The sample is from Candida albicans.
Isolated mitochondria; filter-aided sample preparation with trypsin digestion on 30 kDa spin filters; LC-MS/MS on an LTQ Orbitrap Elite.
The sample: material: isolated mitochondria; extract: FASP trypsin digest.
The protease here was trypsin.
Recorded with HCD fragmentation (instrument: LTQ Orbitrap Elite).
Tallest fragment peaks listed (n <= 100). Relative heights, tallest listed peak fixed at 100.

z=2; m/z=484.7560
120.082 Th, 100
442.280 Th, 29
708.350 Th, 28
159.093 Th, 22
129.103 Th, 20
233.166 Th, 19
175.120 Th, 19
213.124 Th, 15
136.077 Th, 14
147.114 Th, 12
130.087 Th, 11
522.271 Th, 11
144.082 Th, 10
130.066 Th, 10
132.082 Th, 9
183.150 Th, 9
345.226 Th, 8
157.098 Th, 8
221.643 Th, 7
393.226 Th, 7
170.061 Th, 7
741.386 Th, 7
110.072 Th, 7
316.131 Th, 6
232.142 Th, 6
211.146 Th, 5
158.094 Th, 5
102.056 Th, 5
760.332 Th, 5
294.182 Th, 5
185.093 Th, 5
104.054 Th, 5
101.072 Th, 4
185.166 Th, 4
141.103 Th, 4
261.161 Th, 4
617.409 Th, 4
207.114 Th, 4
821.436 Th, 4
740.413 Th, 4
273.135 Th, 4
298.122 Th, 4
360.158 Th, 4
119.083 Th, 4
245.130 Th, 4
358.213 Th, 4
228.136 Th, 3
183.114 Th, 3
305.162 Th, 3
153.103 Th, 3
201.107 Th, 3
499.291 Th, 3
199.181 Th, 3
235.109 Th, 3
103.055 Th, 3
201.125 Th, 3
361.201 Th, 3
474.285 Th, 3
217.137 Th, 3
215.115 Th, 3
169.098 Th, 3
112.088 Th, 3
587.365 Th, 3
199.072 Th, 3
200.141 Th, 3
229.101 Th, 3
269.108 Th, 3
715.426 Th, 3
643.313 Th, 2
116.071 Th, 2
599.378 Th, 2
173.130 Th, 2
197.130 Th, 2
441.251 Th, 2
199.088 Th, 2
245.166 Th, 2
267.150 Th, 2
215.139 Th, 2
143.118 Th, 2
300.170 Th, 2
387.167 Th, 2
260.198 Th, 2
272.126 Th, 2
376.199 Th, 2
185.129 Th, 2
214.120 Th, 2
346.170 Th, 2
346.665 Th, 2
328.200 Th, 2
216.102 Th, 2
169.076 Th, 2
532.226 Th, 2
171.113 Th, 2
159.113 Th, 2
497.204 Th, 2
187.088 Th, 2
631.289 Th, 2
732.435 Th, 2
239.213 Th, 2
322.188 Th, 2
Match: FLWEAFR - 99%
Modifications: none | Elemental formula: C49H65N11O10 | Backbone bonds with an ion: 6 of 6 | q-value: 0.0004 | Organism: Candida albicans | Precursor neutral mass: 967.497 Da
Peak identities: [(120.08, "immonium F"), (708.35, "y(5)"), (159.09, "immonium W"), (233.17, "a(2)"), (175.12, "y(1)"), (522.27, "y(4)"), (393.23, "y(3)"), (158.09, "y(1)-NH3"), (102.06, "immonium E"), (261.16, "b(2)"), (821.44, "y(6)"), (305.16, "y(2)-NH3"), (112.09, "immonium R-NH3"), (387.17, "int WEA"), (376.20, "y(3)-NH3"), (322.19, "y(2)")]